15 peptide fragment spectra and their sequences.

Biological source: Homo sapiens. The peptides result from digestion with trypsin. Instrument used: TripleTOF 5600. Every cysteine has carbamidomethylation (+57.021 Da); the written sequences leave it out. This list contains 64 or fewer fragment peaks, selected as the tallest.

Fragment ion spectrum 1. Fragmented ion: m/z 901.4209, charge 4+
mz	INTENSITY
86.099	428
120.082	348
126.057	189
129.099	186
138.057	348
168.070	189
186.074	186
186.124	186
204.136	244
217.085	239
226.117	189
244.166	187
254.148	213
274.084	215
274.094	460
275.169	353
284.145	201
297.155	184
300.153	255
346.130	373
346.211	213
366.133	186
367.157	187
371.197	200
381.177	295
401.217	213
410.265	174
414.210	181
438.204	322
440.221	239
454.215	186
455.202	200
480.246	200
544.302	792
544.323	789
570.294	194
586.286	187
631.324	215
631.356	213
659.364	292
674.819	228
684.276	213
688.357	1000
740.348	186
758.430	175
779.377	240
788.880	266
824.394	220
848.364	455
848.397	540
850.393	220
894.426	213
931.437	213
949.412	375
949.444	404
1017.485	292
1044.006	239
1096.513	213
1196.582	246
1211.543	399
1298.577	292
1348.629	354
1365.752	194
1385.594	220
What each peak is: y2 +GK = 204.136 | y3 +A = 275.169 | y4 +A = 346.211 | y6 +PT = 544.302 | y8 +GS = 688.357 | y9 +C = 848.397 | y10 +T = 949.444 | y11 +F = 1096.513 | y12 +D = 1211.543 | y13 +S = 1298.577 | y14 +S = 1385.594 | b3 +EGI = 300.153 | b21 2+ = 1017.485 | b25 2+ = 1196.582 | y2-H2O = 186.124 | y10-H2O = 931.437 | b5-H2O = 440.221 | b19-H2O 2+ = 894.426 | b22-H2O 2+ = 1044.006 | internal-AIDA = 371.197 | internal-PPAD = 381.177 | internal-PIGPD = 480.246 | internal-PADSSK = 586.286 | imm. L/I = 86.099 | imm. F = 120.082
Peptide call: EGITGPPADSSKPIGPDDAIDALSSDFTCGSPTAAGK, probability 90%
Monoisotopic mass: 3601.6730 Da
Share of listed intensity explained: 45%
Protein: Calpastatin (CAST, P20810)
Stretches of unproven order: E1-I3, T4-D21, A22-L23, G30-S31, P32-T33, G36-K37

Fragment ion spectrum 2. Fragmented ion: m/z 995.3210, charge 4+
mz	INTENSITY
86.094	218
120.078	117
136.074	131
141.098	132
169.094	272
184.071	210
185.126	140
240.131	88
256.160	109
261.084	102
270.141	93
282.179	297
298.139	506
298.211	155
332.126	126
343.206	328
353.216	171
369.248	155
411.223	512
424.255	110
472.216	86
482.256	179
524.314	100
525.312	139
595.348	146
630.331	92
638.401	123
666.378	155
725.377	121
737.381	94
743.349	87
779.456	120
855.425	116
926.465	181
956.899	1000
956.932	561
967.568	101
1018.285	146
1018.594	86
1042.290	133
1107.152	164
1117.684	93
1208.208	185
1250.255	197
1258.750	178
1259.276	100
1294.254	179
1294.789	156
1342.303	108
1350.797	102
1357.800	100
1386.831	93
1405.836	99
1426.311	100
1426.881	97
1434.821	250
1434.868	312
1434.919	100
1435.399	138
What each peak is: y3 +PAR = 343.206 | y18 2+ = 967.568 | y23 2+ = 1208.208 | y24 2+ +T = 1258.750 | y25 2+ +A = 1294.254 | y26 2+ +L = 1350.797 | y28 2+ +PA = 1434.868 | y28 3+ = 956.899 | b3 +MEA = 332.126 | b8 = 855.425 | b9 +A = 926.465 | b29 3+ = 1018.285 | y21-H2O 2+ = 1107.152 | y24-NH3 2+ = 1250.255 | y26-NH3 2+ = 1342.303 | y28-NH3 2+ = 1426.311 | internal-APA = 240.131 | internal-ALP = 282.179 | internal-EAP = 298.139 | internal-LLA = 298.211 | internal-AALP = 353.216 | internal-LLAA = 369.248 | internal-PAEL = 411.223 | imm. L/I = 86.094
Peptide call: MEAPAELLAALPALATALALLLAWLLVRRGAAASPEPAR, probability 90%
Monoisotopic mass: 3977.2652 Da
Share of listed intensity explained: 54%
Protein: Matrix-remodeling-associated protein 7 (MXRA7, P84157)
Stretches of unproven order: M1-A3, P4-L8, A10-L11, P12-A13, A17-L21, L22-R29, G30-E36, P37-R39

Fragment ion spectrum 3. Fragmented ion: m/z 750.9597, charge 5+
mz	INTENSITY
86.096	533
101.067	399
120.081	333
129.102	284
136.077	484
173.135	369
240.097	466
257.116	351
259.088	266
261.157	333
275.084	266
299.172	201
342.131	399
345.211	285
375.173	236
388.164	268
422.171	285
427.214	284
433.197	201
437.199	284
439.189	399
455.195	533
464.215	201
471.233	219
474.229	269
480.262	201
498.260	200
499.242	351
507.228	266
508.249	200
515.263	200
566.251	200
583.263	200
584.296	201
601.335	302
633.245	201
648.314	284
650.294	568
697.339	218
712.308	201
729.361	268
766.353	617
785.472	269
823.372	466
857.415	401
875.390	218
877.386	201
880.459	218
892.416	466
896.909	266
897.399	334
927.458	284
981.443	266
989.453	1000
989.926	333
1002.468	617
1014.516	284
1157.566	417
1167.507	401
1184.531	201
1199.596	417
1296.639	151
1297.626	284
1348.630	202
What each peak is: y2 +NK = 261.157 | y5 +CTQ = 650.294 | y7 +LE = 892.416 | y12 2+ = 766.353 | y13 2+ +N = 823.372 | y14 2+ +F = 896.909 | y16 2+ +GQ = 989.453 | b2 +EE = 259.088 | b7 = 857.415 | b10 +AQQ = 1184.531 | b11 +L = 1297.626 | y1-H2O = 129.102 | y7-NH3 = 875.390 | y8-H2O = 1002.468 | b3-H2O = 342.131 | b5-H2O = 583.263 | b6-NH3 = 712.308 | b10-NH3 = 1167.507 | internal-LGQ = 299.172 | internal-NCL = 388.164 | internal-HQLE = 508.249 | imm. L/I = 86.096 | imm. F = 120.081 | imm. Y = 136.077
Peptide call: EETLQQQAQQLYSLLGQFNCLTHQLECTQNK, probability 90%
Monoisotopic mass: 3749.7778 Da
Share of listed intensity explained: 45%
Protein: Nuclear receptor coactivator 4 (NCOA4, Q13772)
Stretches of unproven order: T3-Q7, A8-Q10, Y12-L15, G16-Q17, C20-Q24, L25-E26, C27-Q29, N30-K31

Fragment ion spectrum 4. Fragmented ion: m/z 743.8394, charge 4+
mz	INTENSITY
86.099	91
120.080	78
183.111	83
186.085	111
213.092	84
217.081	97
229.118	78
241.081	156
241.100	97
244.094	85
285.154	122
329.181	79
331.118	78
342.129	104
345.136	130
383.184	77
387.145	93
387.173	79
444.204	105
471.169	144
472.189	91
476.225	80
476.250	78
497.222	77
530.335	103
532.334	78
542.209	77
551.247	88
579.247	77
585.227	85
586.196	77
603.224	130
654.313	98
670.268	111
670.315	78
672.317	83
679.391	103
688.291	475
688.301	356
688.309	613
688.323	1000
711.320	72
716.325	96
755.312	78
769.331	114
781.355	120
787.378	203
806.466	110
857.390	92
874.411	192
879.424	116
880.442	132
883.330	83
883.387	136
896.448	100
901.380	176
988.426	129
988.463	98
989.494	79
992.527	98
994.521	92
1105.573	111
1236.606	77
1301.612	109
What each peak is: y4 = 476.225 | y6 +PD = 688.309 | y7 +V = 787.378 | y8 +S = 874.411 | y9 +N = 988.463 | y12 +NAQ = 1301.612 | b3 +QEE = 387.145 | b5 +ES = 603.224 | b8 +LGQ = 901.380 | y3-H2O = 329.181 | y6-H2O = 670.315 | y8-NH3 = 857.390 | b2-NH3 = 241.081 | b5-NH3 = 586.196 | b7-H2O = 755.312 | b8-H2O = 883.387 | internal-GQV = 285.154 | internal-PDE = 342.129 | internal-TDQ = 345.136 | internal-QVTD = 444.204 | internal-PDEE = 471.169 | internal-PDEEA = 542.209 | imm. L/I = 86.099
Peptide call: QEEESLGQVTDQVEVNAQNSVPDEEAK, probability 90%
Monoisotopic mass: 2971.3530 Da
Share of listed intensity explained: 37%
Protein: Caldesmon (CALD1, Q05682)
Stretches of unproven order: Q1-E3, E4-S5, L6-Q8, V9-V15, N16-Q18, P22-D23, E24-K27

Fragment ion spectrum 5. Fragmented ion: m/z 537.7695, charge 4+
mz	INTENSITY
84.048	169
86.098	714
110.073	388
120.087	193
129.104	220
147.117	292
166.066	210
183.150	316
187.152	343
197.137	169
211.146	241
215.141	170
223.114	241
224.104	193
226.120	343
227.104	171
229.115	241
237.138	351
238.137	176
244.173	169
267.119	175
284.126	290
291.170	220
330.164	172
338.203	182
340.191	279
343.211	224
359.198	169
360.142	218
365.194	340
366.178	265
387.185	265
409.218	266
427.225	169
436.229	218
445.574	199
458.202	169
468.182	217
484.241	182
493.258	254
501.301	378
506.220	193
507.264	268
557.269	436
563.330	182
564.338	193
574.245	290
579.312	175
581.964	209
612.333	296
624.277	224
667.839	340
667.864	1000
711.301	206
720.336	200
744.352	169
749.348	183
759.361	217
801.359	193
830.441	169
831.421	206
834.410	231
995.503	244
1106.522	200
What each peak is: y3 +SGK = 291.170 | y5 +PL = 501.301 | y9 = 995.503 | y12 2+ +PLE = 667.839 | y12 3+ = 445.574 | b2 +TL = 215.141 | b3 +D = 330.164 | b4 +G = 387.185 | b5 +P = 484.241 | y6-H2O = 612.333 | internal-EVH = 366.178 | imm. L/I = 86.098 | imm. H = 110.073
Peptide call: TLDGPESNPLEVHEEPLSGK, probability 90%
Monoisotopic mass: 2147.0382 Da
Share of listed intensity explained: 24%
Protein: Raftlin (RFTN1, Q14699)
Stretches of unproven order: T1-L2, E6-N8, P9-E11, V12-E15, P16-L17, S18-K20

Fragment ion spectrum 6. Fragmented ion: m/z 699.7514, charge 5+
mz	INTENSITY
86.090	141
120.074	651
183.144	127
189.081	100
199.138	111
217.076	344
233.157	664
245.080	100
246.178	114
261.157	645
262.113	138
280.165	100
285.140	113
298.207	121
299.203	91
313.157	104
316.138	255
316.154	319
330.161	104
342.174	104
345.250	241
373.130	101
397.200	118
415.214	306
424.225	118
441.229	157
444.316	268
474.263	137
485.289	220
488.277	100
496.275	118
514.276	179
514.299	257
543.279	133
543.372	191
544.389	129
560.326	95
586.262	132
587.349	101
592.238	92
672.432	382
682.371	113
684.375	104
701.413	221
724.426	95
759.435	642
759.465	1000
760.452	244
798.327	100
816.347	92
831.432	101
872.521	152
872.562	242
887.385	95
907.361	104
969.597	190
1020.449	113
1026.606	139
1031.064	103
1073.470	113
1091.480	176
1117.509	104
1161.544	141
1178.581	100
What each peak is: y2 +VK = 246.178 | y3 +V = 345.250 | y4 +V = 444.316 | y6 +EV = 672.432 | y7 +S = 759.465 | y8 +I = 872.562 | y9 +P = 969.597 | y10 +G = 1026.606 | b2 +LF = 261.157 | b5 +VGG = 474.263 | b6 +L = 587.349 | b11 = 1178.581 | b21 2+ = 1161.544 | b7-NH3 = 684.375 | b8-NH3 = 831.432 | internal-GGLN = 342.174
Peptide call: LFVGGLNFNTDEQALEDHFSSFGPISEVVVVK, probability 90%
Monoisotopic mass: 3493.7406 Da
Share of listed intensity explained: 32%
Protein: RNA-binding protein 3 (RBM3, P98179)
Stretches of unproven order: L1-F2, V3-G5, N7-D11, E12-S21, E27-V28, V31-K32

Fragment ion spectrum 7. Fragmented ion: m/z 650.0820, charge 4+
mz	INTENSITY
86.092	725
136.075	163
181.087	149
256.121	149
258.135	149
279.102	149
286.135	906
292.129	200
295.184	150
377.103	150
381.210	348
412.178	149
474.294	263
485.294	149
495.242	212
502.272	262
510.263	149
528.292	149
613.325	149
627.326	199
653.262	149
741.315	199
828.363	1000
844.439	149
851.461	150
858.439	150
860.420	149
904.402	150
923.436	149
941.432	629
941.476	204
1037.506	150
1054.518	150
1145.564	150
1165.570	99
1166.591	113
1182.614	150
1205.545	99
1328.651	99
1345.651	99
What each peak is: y3 +SFK = 381.210 | y4 +E = 510.263 | y6 +AC = 741.315 | y7 +S = 828.363 | y8 +L = 941.432 | y9 +L = 1054.518 | y11 +YQ = 1345.651 | b3 +GDL = 286.135 | b6 +LID = 627.326 | b10 = 941.476 | y5-NH3 = 653.262 | y8-H2O = 923.436 | y9-NH3 = 1037.506 | y10-NH3 = 1165.570 | internal-YQ = 292.129 | imm. Y = 136.075
Peptide call: GDLLIDIGSGPTIYQLLSACESFK, probability 90%
Monoisotopic mass: 2596.3095 Da
Share of listed intensity explained: 53%
Protein: Nicotinamide N-methyltransferase (NNMT, P40261)
Stretches of unproven order: G1-L3, L4-D6, I7-G10, P11-I13, Y14-Q15, A19-C20, S22-K24

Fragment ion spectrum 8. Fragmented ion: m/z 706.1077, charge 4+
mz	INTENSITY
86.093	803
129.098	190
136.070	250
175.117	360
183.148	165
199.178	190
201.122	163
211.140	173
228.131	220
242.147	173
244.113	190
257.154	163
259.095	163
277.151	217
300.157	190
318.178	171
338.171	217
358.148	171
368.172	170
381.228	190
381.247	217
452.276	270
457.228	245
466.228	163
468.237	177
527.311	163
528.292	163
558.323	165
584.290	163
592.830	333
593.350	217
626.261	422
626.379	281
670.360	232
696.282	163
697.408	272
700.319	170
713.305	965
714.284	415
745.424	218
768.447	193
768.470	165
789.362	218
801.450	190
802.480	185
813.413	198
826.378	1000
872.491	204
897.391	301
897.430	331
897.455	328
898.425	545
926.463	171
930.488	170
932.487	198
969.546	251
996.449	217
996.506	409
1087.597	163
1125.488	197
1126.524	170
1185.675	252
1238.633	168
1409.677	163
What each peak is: y1 +R = 175.117 | y4 +CQY = 626.261 | y5 +S = 713.305 | y6 +I = 826.378 | y7 +A = 897.430 | y8 +V = 996.506 | y10 +LE = 1238.633 | y13 +GGG = 1409.677 | b5 = 527.311 | b6 +V = 626.379 | b8 +AA = 768.470 | y5-NH3 = 696.282 | b3-NH3 = 300.157 | internal-VAA = 242.147 | internal-PIVA = 381.247
Peptide call: STKPIVAAINGSCLGGGLEVAISCQYR, probability 90%
Monoisotopic mass: 2820.4262 Da
Share of listed intensity explained: 32%
Protein: Trifunctional enzyme subunit alpha, mitochondrial (HADHA, P40939)
Stretches of unproven order: S1-I5, I9-L14, L18-E19, C24-Y26

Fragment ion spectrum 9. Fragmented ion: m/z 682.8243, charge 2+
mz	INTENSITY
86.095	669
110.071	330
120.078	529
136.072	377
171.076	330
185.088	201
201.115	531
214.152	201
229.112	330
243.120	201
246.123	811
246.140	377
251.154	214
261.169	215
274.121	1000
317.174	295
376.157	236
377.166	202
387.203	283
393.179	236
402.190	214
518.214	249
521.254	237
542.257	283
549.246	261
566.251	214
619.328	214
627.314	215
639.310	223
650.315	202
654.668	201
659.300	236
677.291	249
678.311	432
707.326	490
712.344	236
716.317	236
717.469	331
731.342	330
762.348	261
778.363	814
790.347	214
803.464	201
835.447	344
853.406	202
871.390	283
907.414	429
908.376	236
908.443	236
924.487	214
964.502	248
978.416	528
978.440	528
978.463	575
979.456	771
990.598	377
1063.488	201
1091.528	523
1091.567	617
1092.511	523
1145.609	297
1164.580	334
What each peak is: y4 = 521.254 | y5 +W = 707.326 | y6 +A = 778.363 | y7 +E = 907.414 | y8 +A = 978.440 | y9 +I = 1091.528 | b2 +CL = 274.121 | b3 +I = 387.203 | a2 = 246.123 | imm. L/I = 86.095
Peptide call: CLIAEAWCSVR, probability 99%
Monoisotopic mass: 1363.6377 Da
Share of listed intensity explained: 27%
Protein: V-type proton ATPase 116 kDa subunit a 3 (TCIRG1, Q13488)
Stretches of unproven order: C1-L2, C8-R11

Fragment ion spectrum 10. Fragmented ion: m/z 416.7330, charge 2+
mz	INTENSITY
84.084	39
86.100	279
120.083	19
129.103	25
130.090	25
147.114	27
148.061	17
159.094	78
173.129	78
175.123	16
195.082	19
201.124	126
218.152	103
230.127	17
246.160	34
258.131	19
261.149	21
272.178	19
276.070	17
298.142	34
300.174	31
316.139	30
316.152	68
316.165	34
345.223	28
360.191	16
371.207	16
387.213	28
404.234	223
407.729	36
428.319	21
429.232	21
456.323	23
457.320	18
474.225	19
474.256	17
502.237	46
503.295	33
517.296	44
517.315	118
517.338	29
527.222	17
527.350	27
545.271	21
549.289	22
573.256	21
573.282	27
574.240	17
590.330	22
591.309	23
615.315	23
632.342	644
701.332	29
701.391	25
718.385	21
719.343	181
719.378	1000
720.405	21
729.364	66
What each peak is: y1 +K = 147.114 | y2 +A = 218.152 | y3 +W = 404.234 | y4 +I = 517.315 | y5 +D = 632.342 | y6 +S = 719.378 | y6 2+ = 360.191 | b2 +LS = 201.124 | b3 +D = 316.152 | b4 +I = 429.232 | b5 +W = 615.315 | y1-H2O = 129.103 | b3-H2O = 298.142 | a2 = 173.129 | prec-H2O 2+ = 407.729 | internal-IW-CO = 272.178 | internal-IW = 300.174 | internal-IWA = 371.207 | imm. W = 159.094
Peptide call: LSDIWAK, probability 99%
Monoisotopic mass: 831.4491 Da
Share of listed intensity explained: 65%
Protein: 7-dehydrocholesterol reductase (DHCR7, Q9UBM7)
Stretches of unproven order: none

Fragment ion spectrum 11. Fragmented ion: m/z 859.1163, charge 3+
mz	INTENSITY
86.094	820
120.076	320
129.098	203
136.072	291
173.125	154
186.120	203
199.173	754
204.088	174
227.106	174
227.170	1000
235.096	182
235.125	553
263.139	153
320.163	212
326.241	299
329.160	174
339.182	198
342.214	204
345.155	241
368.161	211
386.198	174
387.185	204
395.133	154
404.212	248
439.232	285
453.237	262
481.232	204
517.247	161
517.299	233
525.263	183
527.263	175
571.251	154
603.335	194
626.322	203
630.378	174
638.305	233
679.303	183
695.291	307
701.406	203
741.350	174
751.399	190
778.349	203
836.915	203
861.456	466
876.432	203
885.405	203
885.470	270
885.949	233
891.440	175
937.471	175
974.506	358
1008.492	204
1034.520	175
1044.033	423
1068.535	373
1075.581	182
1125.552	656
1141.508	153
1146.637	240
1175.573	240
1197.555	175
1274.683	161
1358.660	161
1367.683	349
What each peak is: y3 +QEK = 404.212 | y4 +I = 517.299 | y5 +L = 630.378 | y6 +A = 701.406 | y7 +C = 861.456 | y9 +TL = 1075.581 | y10 +A = 1146.637 | y11 +Q = 1274.683 | y14 2+ +HCT = 836.915 | y18 2+ = 1044.033 | y19 2+ +Y = 1125.552 | b3 +LLV = 326.241 | y3-H2O = 386.198 | y3-NH3 = 387.185 | y6-H2O 2+ = 342.214 | y15-H2O 2+ = 876.432 | internal-VYG = 320.163 | internal-YGF = 368.161 | internal-PHCTQA = 695.291 | imm. L/I = 86.094
Peptide call: LLVYGFIPHCTQATLCALIQEK, probability 99%
Monoisotopic mass: 2574.3338 Da
Share of listed intensity explained: 35%
Protein: Protein mono-ADP-ribosyltransferase PARP4 (PARP4, Q9UKK3)
Stretches of unproven order: L1-V3, G5-P8, H9-T11, T14-L15, Q20-K22

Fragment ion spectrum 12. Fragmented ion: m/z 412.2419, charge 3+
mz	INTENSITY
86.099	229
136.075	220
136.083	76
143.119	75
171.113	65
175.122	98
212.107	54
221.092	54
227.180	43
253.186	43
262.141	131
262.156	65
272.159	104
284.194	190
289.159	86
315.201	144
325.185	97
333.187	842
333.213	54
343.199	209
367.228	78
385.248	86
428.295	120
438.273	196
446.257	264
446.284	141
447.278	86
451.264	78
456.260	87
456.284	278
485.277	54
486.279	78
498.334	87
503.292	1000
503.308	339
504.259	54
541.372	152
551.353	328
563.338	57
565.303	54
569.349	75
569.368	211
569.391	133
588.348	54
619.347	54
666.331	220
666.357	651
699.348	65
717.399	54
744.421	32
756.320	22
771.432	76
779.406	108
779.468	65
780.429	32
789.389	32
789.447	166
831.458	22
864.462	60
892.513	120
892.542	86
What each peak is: y1 +R = 175.122 | y2 +S = 262.156 | y3 +A = 333.187 | y5 +GL = 503.292 | y6 +Y = 666.357 | y8 +LL = 892.513 | y9 2+ +I = 503.308 | b4 = 343.199 | b5 +L = 456.284 | b6 +L = 569.368 | b8 +YG = 789.447 | y5-H2O = 485.277 | b3-H2O = 212.107 | b4-H2O = 325.185 | b5-H2O = 438.273 | b6-H2O = 551.353 | b8-H2O = 771.432 | a4 = 315.201 | a6 = 541.372 | internal-GI-CO = 143.119 | internal-GI = 171.113 | internal-YG = 221.092 | internal-TGI = 272.159 | internal-GIL = 284.194 | imm. Y = 136.075
Peptide call: ATGILLYGLASR, probability 99%
Monoisotopic mass: 1233.7081 Da
Share of listed intensity explained: 65%
Protein: Glutamine--tRNA ligase (QARS1, P47897)
Stretches of unproven order: A1-G3

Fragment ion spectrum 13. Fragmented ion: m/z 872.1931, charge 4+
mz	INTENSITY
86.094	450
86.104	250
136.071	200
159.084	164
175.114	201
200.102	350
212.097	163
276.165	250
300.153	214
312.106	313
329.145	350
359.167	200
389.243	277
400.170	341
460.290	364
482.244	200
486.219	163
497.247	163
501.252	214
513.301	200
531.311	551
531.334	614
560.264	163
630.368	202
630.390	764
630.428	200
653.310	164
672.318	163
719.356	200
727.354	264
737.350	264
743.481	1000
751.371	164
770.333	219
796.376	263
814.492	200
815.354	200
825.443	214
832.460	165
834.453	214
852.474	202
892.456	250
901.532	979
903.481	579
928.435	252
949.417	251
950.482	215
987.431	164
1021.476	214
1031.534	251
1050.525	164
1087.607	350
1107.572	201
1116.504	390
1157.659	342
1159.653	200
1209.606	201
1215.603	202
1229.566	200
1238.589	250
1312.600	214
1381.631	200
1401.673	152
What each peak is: y2 +TR = 276.165 | y4 +AL = 460.290 | y5 +A = 531.334 | y6 +V = 630.390 | y7 +L = 743.481 | y9 +SA = 901.532 | y11 +DA = 1087.607 | b2 +AQ = 200.102 | b3 +E = 329.145 | internal-ALD = 300.153 | imm. L/I = 86.094
Peptide call: AQEALDAVSTLEEGHAQYLTSLADASALVAALTR, probability 90%
Monoisotopic mass: 3484.7686 Da
Share of listed intensity explained: 32%
Protein: Huntingtin-interacting protein 1-related protein (HIP1R, O75146)
Stretches of unproven order: A1-Q2, A4-A23, D24-A25, S26-A27, A31-L32, T33-R34

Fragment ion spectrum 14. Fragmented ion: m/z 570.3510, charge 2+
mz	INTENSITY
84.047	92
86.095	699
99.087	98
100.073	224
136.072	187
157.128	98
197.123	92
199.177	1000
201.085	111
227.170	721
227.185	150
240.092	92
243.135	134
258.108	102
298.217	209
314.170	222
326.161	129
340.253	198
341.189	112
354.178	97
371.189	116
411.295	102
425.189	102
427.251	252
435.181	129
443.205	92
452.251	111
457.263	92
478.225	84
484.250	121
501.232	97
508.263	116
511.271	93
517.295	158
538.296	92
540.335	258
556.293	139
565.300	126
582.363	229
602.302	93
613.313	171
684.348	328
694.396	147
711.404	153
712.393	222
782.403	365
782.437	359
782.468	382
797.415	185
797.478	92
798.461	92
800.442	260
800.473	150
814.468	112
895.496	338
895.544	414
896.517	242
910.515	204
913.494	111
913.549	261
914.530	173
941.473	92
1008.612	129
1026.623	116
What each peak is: y6 = 800.442 | y7 +I = 913.549 | y8 +I = 1026.623 | b3 +LII = 340.253 | y6-H2O = 782.437 | y7-H2O = 895.544 | y7-NH3 = 896.517 | y8-H2O = 1008.612 | a2 = 199.177 | imm. L/I = 86.095
Peptide call: LIIWSPVRR, probability 90%
Monoisotopic mass: 1138.6975 Da
Share of listed intensity explained: 29%
Protein: Glutathione peroxidase 2 (GPX2, P18283)
Stretches of unproven order: W4-R9

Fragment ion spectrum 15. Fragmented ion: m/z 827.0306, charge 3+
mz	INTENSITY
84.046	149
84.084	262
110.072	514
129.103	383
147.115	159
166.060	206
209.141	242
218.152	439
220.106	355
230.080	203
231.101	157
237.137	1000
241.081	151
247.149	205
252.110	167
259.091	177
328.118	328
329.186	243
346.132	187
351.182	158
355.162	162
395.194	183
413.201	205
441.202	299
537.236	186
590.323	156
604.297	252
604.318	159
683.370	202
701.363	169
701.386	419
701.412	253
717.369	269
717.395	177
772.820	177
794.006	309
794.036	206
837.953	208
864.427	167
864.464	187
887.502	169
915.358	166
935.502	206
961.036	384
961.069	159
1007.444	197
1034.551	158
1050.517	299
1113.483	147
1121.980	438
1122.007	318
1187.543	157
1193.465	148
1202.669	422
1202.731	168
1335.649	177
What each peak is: y1 +K = 147.115 | y2 +A = 218.152 | y6 = 604.297 | y7 +L = 717.369 | y8 +F = 864.464 | y9 +A = 935.502 | y10 +D = 1050.517 | y18 2+ = 1007.444 | y20 2+ +ND = 1121.980 | b2 +VH = 237.137 | b3 +N = 351.182 | b5 +DA = 537.236 | b13 2+ = 772.820 | y1-H2O = 129.103 | y3-H2O = 329.186 | y20-NH3 2+ = 1113.483 | b8-H2O 2+ = 441.202 | a2 = 209.141 | imm. E-H2O = 84.046 | imm. H = 110.072
Peptide call: VHNDAQSFDYDHDAFLGAEEAK, probability 90%
Monoisotopic mass: 2478.0724 Da
Share of listed intensity explained: 43%
Protein: Calumenin (CALU, O43852)
Stretches of unproven order: V1-H2, Q6-H12, G17-E20